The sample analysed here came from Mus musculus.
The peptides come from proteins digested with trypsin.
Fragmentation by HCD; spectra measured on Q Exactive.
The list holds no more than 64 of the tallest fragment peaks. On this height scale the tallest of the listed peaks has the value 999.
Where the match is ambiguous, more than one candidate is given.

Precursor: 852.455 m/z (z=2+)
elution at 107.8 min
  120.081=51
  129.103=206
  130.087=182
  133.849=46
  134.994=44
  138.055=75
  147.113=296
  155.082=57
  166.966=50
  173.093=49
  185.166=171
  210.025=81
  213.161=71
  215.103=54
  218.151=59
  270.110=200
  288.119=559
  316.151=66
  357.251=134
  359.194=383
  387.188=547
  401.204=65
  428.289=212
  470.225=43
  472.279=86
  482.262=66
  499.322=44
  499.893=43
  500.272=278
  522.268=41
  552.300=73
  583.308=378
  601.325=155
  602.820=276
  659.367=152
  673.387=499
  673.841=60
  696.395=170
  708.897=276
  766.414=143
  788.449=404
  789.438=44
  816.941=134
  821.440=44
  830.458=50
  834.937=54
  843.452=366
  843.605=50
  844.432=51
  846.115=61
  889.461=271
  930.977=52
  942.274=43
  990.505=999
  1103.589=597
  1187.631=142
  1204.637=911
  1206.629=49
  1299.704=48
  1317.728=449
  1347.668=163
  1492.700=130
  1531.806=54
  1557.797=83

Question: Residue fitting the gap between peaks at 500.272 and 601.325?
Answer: The distance between the peaks is 101.053, which fits the residue mass of threonine (T), 101.048.

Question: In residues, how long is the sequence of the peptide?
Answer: 15 residues long.

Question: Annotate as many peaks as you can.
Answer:
  147.113 y1 +K
  357.251 y3 +PL
  673.387 y5 +RC[Carbamidomethyl]
  889.461 y7 +TD
  990.505 y8 +T
  1103.589 y9 +I
  552.300 y9 2+
  1204.637 y10 +T
  602.820 y10 2+
  1317.728 y11 +L
  659.367 y11 2+
  708.897 y12 2+ +V
  1531.806 y13 +D
  766.414 y13 2+
  816.941 y14 2+ +T
  173.093 b2 +AT
  288.119 b3 +D
  387.188 b4 +V
  500.272 b5 +L
  601.325 b6 +T
  1187.631 b11
  1347.668 b12 +C[Carbamidomethyl]
  1557.797 b14 +PL
  129.103 y1-H2O
  130.087 y1-NH3
  1299.704 y11-H2O
  155.082 b2-H2O
  270.110 b3-H2O
  482.262 b5-H2O
  583.308 b6-H2O
  696.395 b7-H2O
  359.194 a4
  472.279 a5
  843.452 parent-H2O 2+
  185.166 internal VL-CO
  213.161 internal VL
  215.103 internal DV
  316.151 internal TDV

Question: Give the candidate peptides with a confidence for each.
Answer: ATDVLTITTDRC[Carbamidomethyl]PLK
Chance of being right: 0.99